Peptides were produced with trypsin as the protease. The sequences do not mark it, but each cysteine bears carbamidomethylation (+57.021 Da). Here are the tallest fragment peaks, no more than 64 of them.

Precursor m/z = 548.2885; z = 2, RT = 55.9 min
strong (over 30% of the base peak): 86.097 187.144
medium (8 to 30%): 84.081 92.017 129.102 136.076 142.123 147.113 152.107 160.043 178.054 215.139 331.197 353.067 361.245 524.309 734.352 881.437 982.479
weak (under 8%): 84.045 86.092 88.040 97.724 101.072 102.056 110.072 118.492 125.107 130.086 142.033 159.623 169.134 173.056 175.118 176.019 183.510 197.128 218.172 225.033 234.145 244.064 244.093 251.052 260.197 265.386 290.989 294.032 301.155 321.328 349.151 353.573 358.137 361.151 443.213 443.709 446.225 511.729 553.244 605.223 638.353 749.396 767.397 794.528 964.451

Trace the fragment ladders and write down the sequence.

The precursor ion (m/z 548.2885, charge 2+) has a neutral mass of 1094.562 Da.

y series, reading in from the C-terminus, initial value water plus a proton (19.018):
y1 147.113: +128.095 = K
y2 260.197: +113.084 = L/I
y3 361.245: +101.048 = T
y4 524.309: +163.064 = Y
y5 638.353: +114.044 = N
y6 767.397: +129.044 = E
y7 881.437: +114.040 = N
y8 982.479: +101.042 = T
Step from the last y ion to MH+: 113.09 = L/I

The matching peptide is LTNENYTIK; 1094.561 Da is its calculated mass. The ladders do not distinguish L from I.

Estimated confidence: confident, 99%
Fragment assignments: 84.045 [Imm-E-H2O] | 84.081 [Imm-K-NH3] | 86.097 [Imm-L/I] | 102.056 [Imm-E] | 129.102 [y1-H2O] | 130.086 [y1-NH3] | 136.076 [Imm-Y] | 147.113 [y1] | 187.144 [a2] | 197.128 [b2-H2O] | 215.139 [b2] | 244.093 [int(NE)] | 260.197 [y2] | 358.137 [int(NEN)] | 361.245 [y3] | 524.309 [y4] | 638.353 [y5] | 767.397 [y6] | 881.437 [y7] | 982.479 [y8]